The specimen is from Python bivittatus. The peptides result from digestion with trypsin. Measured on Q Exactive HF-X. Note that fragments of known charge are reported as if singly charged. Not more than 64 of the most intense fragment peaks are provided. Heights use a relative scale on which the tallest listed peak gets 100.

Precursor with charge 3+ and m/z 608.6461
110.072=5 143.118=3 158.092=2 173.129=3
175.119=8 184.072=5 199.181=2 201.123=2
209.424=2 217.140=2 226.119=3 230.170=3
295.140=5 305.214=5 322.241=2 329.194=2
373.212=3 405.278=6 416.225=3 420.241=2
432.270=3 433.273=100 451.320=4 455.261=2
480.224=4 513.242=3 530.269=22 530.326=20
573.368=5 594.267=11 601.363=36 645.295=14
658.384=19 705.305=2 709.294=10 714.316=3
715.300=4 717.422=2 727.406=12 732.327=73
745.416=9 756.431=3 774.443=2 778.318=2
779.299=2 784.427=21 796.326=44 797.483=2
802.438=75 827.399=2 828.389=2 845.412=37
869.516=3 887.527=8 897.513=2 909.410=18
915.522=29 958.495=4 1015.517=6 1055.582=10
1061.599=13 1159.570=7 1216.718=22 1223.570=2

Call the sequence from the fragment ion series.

The precursor at m/z 608.6461 with charge 3+ has a neutral mass of 1822.916 Da.

y-ion series, C-terminus onward, starting at 19.018 (water plus a proton):
y1 175.119: +156.101 = R
y 480.224: +305.105 = a gap of unknown composition
y 594.267: +114.043 = N
y 709.294: +115.027 = a mass that would fit D
y 796.326: +87.032 = S
y 909.410: +113.084 = L/I
y 1223.570: +314.160 = a gap of unknown composition
Gap between the last y ion and the whole peptide (MH+): 600.35 = a gap of unknown composition

Start at 1.007 (a proton) and follow the b series from the N-terminus:
b1 433.273: +432.266 = Q with the terminal +304.21
b2 530.326: +97.053 = P
b3 601.363: +71.037 = A
b4 658.384: +57.021 = G
b5 745.416: +87.032 = S
b6 802.438: +57.022 = G
b7 915.522: +113.084 = L/I

Partial sequence: [TMTpro]-QPAGSGLLS{115.027}N{305.105}R. Read L as L or I.

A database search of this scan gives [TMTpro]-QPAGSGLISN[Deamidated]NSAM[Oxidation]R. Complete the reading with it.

Gap 115.027 -> N[Deamidated] (115.027)
Gap 305.105 -> SAM[Oxidation] (305.105)
Total: 1822.917 Da calculated, 1822.916 Da from the precursor.

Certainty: probable, 95%
What each peak is: 175.119 -> y1; 480.224 -> y4; 594.267 -> y5; 709.294 -> y6; 796.326 -> y7; 909.410 -> y8; 1223.570 -> y12; 433.273 -> b1; 530.326 -> b2; 601.363 -> b3; 658.384 -> b4; 745.416 -> b5; 802.438 -> b6; 915.522 -> b7; 158.092 -> y1-NH3; 329.194 -> y3-CH4SO; 416.225 -> y4-CH4SO; 530.269 -> y5-CH4SO; 645.295 -> y6-CH4SO; 732.327 -> y7-CH4SO; 778.318 -> y7-H2O; 779.299 -> y7-NH3; 845.412 -> y8-CH4SO; 958.495 -> y9-CH4SO; 1015.517 -> y10-CH4SO; 1159.570 -> y12-CH4SO; 727.406 -> b5-H2O; 784.427 -> b6-H2O; 897.513 -> b7-H2O; 405.278 -> a1; 573.368 -> a3; 717.422 -> a5; 774.443 -> a6; 887.527 -> a7; 173.129 -> int IS-CO; 201.123 -> int IS; 226.119 -> int PAG; 305.214 -> whole tag